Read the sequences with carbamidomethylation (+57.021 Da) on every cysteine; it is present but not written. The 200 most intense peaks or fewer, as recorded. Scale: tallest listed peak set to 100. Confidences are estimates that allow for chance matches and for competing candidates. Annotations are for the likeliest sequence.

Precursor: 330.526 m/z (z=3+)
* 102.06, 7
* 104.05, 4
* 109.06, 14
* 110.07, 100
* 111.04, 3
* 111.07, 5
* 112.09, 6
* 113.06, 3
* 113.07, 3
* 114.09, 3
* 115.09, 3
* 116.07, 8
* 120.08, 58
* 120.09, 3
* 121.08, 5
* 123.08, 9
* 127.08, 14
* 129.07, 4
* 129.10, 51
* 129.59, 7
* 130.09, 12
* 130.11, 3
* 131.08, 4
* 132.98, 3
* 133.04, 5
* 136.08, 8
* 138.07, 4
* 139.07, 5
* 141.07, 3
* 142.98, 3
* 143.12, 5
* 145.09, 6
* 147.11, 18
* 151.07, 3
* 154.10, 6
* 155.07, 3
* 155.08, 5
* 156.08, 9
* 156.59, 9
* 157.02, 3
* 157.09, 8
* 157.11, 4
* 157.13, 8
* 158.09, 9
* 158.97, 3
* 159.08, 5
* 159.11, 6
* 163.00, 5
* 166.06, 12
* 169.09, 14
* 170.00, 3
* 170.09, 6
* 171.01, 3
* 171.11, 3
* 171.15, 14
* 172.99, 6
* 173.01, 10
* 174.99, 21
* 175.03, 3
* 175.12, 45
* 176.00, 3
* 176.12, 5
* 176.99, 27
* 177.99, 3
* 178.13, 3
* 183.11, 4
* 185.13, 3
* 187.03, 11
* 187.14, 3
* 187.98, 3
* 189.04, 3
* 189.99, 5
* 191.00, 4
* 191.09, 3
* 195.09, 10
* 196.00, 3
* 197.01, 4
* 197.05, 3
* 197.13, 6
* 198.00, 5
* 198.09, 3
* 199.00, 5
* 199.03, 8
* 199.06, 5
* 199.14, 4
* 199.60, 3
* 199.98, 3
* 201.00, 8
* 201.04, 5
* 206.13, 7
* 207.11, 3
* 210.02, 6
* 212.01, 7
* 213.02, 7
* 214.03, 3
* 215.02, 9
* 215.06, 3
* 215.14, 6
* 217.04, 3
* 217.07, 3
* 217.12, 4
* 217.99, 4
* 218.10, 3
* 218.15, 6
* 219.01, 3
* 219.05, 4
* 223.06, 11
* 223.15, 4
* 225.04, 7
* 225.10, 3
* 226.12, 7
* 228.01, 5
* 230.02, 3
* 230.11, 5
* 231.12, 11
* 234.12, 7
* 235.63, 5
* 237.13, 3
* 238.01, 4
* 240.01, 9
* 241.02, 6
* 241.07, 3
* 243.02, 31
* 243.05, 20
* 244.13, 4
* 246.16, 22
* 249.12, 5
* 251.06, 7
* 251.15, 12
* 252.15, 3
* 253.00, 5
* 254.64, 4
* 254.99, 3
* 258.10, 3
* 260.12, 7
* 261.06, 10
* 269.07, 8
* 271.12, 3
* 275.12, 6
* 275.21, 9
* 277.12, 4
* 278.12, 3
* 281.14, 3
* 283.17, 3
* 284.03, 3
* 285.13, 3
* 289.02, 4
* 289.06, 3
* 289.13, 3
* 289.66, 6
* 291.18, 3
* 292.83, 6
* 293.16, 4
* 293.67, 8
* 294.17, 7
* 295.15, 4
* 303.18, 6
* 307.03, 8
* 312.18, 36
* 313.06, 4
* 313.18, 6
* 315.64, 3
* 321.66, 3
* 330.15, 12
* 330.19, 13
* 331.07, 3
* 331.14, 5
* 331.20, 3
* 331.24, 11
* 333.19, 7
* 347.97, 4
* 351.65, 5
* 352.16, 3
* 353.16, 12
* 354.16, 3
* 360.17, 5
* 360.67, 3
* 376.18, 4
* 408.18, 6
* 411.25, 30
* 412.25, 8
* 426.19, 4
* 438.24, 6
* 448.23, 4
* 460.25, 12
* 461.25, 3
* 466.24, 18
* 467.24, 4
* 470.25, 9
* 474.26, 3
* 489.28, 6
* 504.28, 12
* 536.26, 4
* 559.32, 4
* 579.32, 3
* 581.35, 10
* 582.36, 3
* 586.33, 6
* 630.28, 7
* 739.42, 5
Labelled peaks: 110.07 = imm H | 111.07 = imm H M+1 | 112.09 = imm R-17 | 156.59 = y(2)(2+) | 157.11 = y(1)-18 | 158.09 = y(1)-17 | 175.12 = y(1) | 206.13 = y(3)(2+) | 223.15 = a(2) | 251.15 = b(2) | 291.18 = y(5)(2+) | 292.83 = y(8)(3+) | 293.16 = y(8)(3+) M+1 | 295.15 = y(2)-17 | 312.18 = y(2) | 313.18 = y(2) M+1 | 333.19 = y(6)-17(2+) | 353.16 = HGTG internal | 354.16 = HGTG internal M+1 | 411.25 = y(3) | 412.25 = y(3) M+1 | 438.24 = a(5) | 448.23 = b(5)-18 | 466.24 = b(5) | 467.24 = b(5) M+1 | 579.32 = b(6) | 581.35 = y(5) | 582.36 = y(5) M+1 | 739.42 = y(7)
Sequence: IHGTGIVHR
Reliability: near certain
Other candidates: nothing close
Modifications: none; Molecular formula: C43H72N16O11; Calculated mass: 988.5566 Da; Intensity explained: 25%; Observed mass: 988.556 Da; Residues whose order the peaks leave open: G3-T4

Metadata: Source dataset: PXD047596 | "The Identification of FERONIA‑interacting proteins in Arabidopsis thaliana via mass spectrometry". The sample originates from Arabidopsis thaliana. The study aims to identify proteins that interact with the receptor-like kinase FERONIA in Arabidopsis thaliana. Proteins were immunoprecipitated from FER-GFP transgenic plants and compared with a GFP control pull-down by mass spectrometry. Proteins were subjected to digestion with trypsin. Spectra were recorded on Q Exactive HF-X using HCD fragmentation.